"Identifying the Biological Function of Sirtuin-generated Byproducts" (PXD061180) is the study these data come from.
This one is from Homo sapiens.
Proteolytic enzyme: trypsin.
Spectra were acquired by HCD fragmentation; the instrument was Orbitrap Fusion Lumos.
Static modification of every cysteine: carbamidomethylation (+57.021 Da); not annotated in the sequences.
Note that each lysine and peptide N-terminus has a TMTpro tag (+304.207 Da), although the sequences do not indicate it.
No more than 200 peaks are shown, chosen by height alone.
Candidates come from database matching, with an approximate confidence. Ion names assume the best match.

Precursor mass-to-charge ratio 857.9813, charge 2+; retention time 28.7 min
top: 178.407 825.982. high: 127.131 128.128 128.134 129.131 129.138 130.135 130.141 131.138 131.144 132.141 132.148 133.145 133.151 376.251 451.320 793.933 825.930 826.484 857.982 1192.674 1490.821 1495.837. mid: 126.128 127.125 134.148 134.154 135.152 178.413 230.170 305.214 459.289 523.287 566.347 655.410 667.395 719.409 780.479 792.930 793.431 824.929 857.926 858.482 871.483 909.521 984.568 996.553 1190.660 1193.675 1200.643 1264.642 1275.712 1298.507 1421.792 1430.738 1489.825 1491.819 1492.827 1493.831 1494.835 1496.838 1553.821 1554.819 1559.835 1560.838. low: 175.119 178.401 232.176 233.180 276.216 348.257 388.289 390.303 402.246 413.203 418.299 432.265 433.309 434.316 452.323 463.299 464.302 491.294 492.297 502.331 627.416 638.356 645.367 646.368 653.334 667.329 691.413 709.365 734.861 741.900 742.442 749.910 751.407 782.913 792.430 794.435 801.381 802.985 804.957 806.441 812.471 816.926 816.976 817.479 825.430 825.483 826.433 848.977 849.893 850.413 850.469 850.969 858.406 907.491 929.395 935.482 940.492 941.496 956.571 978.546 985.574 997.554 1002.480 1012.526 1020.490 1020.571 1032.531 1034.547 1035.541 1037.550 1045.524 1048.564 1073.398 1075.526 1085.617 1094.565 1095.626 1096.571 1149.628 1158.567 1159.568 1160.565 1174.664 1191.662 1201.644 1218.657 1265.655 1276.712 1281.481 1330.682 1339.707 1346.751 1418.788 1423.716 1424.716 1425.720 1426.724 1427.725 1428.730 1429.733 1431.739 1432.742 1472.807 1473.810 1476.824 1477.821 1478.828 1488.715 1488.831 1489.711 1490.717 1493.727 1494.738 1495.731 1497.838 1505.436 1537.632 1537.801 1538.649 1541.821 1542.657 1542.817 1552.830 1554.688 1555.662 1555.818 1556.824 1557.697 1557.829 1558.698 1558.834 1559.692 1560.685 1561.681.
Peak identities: 451.320 = y1 +K | 566.347 = y2 +D | 667.395 = y3 +T | 780.479 = y4 +L | 909.521 = y5 +E | 996.553 = y6 +S | 1095.626 = y7 +V | 1192.674 = y8 +P | 1339.707 = y9 +M[Oxidation] | 376.251 = b1 +A | 523.287 = b2 +M[Oxidation] | 719.409 = b4 +PV | 806.441 = b5 +S | 935.482 = b6 +E | 1048.564 = b7 +L | 1264.642 = b9 +TD | 433.309 = y1-H2O | 978.546 = y6-H2O | 1174.664 = y8-H2O | 1275.712 = y9-CH4SO | 459.289 = b2-CH4SO | 655.410 = b4-CH4SO | 742.442 = b5-CH4SO | 871.483 = b6-CH4SO | 984.568 = b7-CH4SO | 1085.617 = b8-CH4SO | 1200.643 = b9-CH4SO | 348.257 = a1 | 691.413 = a4 | 907.491 = a6 | 1020.571 = a7 | 825.982 = prec-CH4SO^2+ | 848.977 = prec-H2O^2+ | 857.982 = prec^2+ | 413.203 = internal-PVSE | 305.214 = cleaved tag | 126.128 = tag reporter | 127.125 = tag reporter | 127.131 = tag reporter | 128.128 = tag reporter | 128.134 = tag reporter | 129.131 = tag reporter | 129.138 = tag reporter | 130.135 = tag reporter | 130.141 = tag reporter | 131.138 = tag reporter | 131.144 = tag reporter | 132.141 = tag reporter | 132.148 = tag reporter | 133.145 = tag reporter | 133.151 = tag reporter | 134.148 = tag reporter | 134.154 = tag reporter | 135.152 = tag reporter | 452.323 = y1 M+1 | 826.484 = prec-CH4SO^2+ M+1 | 858.482 = prec^2+ M+1 | 985.574 = b7-CH4SO M+1 | 997.554 = y6 M+1 | 1193.675 = y8 M+1 | 1201.644 = b9-CH4SO M+1 | 1265.655 = b9 M+1 | 1276.712 = y9-CH4SO M+1
Peptide: AM[Oxidation]PVSELTDK - 0.99
Modified residues: oxidation on M2
Explained intensity: 60%
Species: Homo sapiens
Neutral mass: 1713.948 Da